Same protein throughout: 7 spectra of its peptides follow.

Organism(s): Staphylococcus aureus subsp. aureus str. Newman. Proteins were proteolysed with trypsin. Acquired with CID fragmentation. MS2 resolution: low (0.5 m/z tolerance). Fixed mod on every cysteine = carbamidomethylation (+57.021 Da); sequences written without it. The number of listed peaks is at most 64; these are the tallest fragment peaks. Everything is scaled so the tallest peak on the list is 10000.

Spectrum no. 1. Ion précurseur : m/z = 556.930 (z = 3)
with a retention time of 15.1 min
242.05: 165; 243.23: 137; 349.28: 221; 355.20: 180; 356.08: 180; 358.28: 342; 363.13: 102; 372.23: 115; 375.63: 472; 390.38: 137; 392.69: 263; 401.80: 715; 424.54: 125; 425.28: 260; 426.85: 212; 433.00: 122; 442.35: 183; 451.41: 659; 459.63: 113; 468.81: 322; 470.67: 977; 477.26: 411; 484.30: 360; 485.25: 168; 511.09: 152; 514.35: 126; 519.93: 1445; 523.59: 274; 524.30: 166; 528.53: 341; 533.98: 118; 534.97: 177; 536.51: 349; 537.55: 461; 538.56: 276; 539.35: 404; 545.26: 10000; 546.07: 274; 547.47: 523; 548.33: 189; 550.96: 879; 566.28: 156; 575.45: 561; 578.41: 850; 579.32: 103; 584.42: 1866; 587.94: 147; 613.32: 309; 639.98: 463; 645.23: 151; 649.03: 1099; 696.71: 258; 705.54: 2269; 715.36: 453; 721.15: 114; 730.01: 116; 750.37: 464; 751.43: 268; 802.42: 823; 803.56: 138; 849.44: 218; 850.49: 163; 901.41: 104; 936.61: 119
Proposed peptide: QMLEEHVSHTNSTR (prob. 99%)
Peaks accounted for:
y6++ 358.28
y7++ 401.80
y8++ 451.41
y12+++ 470.67
y4 477.26
b4-H2O 484.30
y9++ 519.93
precursor-H2O+++ 550.96
y5 578.41
y5 13C 579.32
y10++ 584.42
b5-H2O 613.32
y11++ 649.03
y12++ 705.54
y6 715.36
b6-H2O 750.37
y7 802.42
y7 13C 803.56
b7-H2O 849.44

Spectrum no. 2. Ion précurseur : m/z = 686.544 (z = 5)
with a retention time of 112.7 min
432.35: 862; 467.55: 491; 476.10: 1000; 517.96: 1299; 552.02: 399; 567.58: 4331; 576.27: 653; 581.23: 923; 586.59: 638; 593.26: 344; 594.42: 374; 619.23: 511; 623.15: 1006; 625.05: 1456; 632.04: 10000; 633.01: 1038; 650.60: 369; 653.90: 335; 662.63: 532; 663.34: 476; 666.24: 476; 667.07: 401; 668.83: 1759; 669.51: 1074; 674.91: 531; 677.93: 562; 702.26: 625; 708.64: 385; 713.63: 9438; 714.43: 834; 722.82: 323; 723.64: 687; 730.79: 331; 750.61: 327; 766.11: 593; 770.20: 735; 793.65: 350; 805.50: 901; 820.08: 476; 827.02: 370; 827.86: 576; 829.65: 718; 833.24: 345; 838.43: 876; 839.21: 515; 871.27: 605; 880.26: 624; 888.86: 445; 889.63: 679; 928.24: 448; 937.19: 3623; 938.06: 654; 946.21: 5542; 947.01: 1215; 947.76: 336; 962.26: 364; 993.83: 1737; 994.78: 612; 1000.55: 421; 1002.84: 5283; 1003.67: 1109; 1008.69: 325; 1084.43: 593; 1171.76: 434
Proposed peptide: EIQQNHNLEHGFDLTNLYEVTKPYIAEGR (prob. 99%)
Peaks accounted for:
y4 432.35
y9++ 517.96
y10++ 567.58
y16+++ 623.15
y11++ 632.04
b17+++ 668.83
y12++ 713.63
y7 805.50
b14++ 838.43
b16-H2O++ 937.19
b16++ 946.21
b17++ 1002.84

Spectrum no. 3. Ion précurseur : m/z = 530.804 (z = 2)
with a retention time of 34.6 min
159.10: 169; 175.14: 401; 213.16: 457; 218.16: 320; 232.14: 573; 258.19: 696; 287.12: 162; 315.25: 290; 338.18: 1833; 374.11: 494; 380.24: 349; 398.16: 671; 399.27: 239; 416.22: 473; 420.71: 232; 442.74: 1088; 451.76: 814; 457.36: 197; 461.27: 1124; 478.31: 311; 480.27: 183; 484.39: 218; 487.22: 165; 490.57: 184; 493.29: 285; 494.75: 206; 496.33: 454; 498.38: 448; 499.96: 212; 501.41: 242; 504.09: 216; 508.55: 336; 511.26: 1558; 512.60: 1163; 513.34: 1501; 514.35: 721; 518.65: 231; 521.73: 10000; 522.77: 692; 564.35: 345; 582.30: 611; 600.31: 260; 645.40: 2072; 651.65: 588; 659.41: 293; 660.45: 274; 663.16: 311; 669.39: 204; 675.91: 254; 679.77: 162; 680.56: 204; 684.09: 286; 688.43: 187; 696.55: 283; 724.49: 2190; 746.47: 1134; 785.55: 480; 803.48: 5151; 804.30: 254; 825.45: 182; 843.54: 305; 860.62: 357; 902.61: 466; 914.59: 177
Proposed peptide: TGVGTIASGVAK (prob. 99%)
Peaks accounted for:
b2 159.10
y2 218.16
b3 258.19
b4 315.25
b5-H2O 398.16
b5-H2O 13C 399.27
b5 416.22
y10-H2O++ 442.74
y10++ 451.76
y5 461.27
b6-H2O 511.26
precursor-H2O++ 521.73
b7-H2O 582.30
b7 600.31
y7 645.40
a8 659.41
b8-H2O 669.39
y8 746.47
y9-H2O 785.55
y9 803.48
y9 13C 804.30
b10-H2O 825.45
b10 843.54
y10 902.61
b11 914.59

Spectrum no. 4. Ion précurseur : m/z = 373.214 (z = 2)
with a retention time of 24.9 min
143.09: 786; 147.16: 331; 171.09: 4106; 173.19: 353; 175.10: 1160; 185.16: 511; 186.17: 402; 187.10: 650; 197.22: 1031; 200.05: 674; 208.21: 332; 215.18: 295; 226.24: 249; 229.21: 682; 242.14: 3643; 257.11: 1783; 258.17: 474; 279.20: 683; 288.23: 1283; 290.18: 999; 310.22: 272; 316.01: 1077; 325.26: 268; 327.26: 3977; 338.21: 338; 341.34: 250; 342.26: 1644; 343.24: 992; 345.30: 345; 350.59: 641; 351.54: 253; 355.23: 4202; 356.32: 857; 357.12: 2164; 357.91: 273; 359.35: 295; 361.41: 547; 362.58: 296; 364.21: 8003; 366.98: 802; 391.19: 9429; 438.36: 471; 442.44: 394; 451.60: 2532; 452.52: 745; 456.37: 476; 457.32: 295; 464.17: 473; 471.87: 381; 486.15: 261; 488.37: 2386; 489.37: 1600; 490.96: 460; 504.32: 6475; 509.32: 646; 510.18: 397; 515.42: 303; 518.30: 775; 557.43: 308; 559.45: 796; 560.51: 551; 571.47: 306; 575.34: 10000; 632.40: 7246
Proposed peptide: LGALTDR (prob. 99%)
Peaks accounted for:
a2 143.09
b2 171.09
y1 175.10
b3 242.14
y5++ 288.23
y2 290.18
b4 355.23
b4 13C 356.32
precursor-H2O++ 364.21
y3 391.19
b5-H2O 438.36
b5 456.37
y4 504.32
y5 575.34
y6 632.40

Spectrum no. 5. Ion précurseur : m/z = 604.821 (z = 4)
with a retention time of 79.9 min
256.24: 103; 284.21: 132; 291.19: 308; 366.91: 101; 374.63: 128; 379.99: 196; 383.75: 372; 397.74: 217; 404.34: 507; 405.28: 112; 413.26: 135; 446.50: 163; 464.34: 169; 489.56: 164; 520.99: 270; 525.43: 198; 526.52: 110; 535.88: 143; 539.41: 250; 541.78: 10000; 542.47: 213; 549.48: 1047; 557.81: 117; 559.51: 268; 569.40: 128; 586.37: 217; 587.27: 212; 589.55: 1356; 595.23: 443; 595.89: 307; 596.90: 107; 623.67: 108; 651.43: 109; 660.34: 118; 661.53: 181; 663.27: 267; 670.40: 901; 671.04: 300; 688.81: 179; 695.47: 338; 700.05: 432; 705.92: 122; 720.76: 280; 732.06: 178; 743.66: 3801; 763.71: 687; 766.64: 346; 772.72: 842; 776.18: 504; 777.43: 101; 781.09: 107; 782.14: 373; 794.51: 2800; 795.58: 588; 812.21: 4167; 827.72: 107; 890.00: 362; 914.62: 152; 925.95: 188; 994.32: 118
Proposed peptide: TSIQHAGVPWEIGLAETHQTLK (prob. 99%)
Peaks accounted for:
b8++ 397.74
y11+++ 404.34
y9++ 520.99
y14+++ 541.78
y10++ 549.48
y12++ 670.40
b7 695.47
y20+++ 743.66
y13++ 763.71
y21+++ or b15-NH3++ 772.72
b8 794.51
b8 13C 795.58
y14++ 812.21
y16++ 890.00

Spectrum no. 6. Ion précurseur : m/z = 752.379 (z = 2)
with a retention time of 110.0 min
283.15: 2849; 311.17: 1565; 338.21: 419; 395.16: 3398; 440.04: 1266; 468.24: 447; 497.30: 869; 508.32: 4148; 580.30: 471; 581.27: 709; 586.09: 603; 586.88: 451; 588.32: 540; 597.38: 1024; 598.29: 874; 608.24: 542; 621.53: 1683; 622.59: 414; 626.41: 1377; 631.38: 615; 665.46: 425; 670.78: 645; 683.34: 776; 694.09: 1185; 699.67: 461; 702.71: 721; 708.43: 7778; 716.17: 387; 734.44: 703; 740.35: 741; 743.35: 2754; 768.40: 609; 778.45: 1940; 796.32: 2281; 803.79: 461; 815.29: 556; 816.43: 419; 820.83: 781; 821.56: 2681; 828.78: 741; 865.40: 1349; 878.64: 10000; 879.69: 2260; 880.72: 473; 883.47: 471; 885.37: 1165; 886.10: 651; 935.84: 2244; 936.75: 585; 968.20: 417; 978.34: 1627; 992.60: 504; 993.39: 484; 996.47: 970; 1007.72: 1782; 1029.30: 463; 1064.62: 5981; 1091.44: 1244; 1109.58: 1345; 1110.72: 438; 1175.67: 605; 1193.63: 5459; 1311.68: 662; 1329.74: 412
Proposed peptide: YFEGEGLSILGYR (prob. 99%)
Peaks accounted for:
a2 283.15
b2 311.17
y2 338.21
y3 395.16
b3 or y8++ 440.04
b4 497.30
y4 508.32
y11++ 597.38
b5-H2O 608.24
y5 621.53
y5 13C 622.59
b5 626.41
b6 683.34
y6 708.43
precursor-H2O++ 743.35
a7 768.40
b7-H2O 778.45
b7 796.32
y7 821.56
b8-H2O 865.40
y8 878.64
y8 13C 879.69
b8 883.47
b9-H2O 978.34
b9 996.47
y9 1007.72
y10 1064.62
b10-H2O 1091.44
b10 1109.58
b10 13C 1110.72
y11-H2O 1175.67
y11 1193.63
b12-H2O 1311.68
b12 1329.74

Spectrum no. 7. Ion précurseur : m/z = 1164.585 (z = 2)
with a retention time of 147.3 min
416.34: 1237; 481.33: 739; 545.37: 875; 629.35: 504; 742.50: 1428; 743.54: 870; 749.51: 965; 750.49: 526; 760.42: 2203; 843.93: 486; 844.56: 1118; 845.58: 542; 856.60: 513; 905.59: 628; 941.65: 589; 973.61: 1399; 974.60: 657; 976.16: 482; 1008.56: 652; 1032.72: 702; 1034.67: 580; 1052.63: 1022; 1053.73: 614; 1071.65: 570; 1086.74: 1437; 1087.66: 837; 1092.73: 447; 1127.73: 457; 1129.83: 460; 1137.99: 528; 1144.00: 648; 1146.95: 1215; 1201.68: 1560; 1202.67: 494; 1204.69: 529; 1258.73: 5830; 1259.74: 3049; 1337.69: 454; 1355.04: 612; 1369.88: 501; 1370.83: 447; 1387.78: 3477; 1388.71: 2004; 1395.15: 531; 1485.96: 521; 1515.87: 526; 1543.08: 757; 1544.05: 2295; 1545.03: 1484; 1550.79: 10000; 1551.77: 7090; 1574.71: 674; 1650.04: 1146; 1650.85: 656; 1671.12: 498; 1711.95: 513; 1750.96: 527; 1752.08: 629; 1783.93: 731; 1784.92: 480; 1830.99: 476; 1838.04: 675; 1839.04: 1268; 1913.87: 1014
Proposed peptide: LTYLSTVYEGDLEDALEALGR (prob. 99%)
Peaks accounted for:
y4 416.34
y5 545.37
b7-H2O 760.42
y8 844.56
y8 13C 845.58
b8 941.65
y9 973.61
y9 13C 974.60
y18++ 976.16
b9-H2O 1052.63
b9-H2O 13C 1053.73
y10 1086.74
y10 13C 1087.66
b10 1127.73
y11 1201.68
y11 13C 1202.67
y12 1258.73
y12 13C 1259.74
b12-H2O 1337.69
y13-H2O 1369.88
y13 1387.78
y13 13C 1388.71
y14 1550.79
y14 13C 1551.77
y15 1650.04
y15 13C 1650.85
y16 1750.96
y16 13C 1752.08
b16 1783.93
b16 13C 1784.92
y17 1838.04

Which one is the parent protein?
Glutamate synthase, large subunit (gltB, A0A0H3KEH4).

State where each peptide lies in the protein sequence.
YFEGEGLSILGYR (112-124), LGALTDR (352-358), LTYLSTVYEGDLEDALEALGR (573-593), TGVGTIASGVAK (1001-1012), TSIQHAGVPWEIGLAETHQTLK (1033-1054), EIQQNHNLEHGFDLTNLYEVTKPYIAEGR (1196-1224), QMLEEHVSHTNSTR (1421-1434).

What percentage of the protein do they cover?
118 of 1499 residues; coverage 8%.